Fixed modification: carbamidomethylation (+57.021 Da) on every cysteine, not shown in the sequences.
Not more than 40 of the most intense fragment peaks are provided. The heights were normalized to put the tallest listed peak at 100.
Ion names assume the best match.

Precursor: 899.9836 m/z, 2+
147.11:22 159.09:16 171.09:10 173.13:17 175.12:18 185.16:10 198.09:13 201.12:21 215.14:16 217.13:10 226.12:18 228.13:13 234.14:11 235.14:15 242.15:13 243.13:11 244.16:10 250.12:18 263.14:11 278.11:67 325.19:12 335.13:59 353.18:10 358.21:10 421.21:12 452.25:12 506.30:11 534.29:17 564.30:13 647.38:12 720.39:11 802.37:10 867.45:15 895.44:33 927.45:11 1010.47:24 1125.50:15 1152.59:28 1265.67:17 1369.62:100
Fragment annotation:
147.11 y1 +K
234.14 y2 +S
564.30 y5 +TTQ
720.39 y7 +GV
867.45 y8 +F
1152.59 y11 +GEV
1265.67 y12 +I
421.21 b3 +KYE
534.29 b4 +I
647.38 b5 +I
506.30 a4
Potential peptides: {"KYEIIGEVFGVTTQSK": "99%"}
Formula: C82H131N19O26
Calculated monoisotopic mass: 1797.9513 Da
Precursor error: +0.8 ppm
Explained intensity: 22%
Cleavages seen: 8 of 15
Stretches of unproven order: K1-E3, G6-V8, G10-V11, T12-Q14

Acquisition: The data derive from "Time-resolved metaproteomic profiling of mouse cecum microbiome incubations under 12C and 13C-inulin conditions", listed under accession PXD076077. Protein digestion was performed with trypsin. Spectra were recorded on Orbitrap Fusion using HCD fragmentation.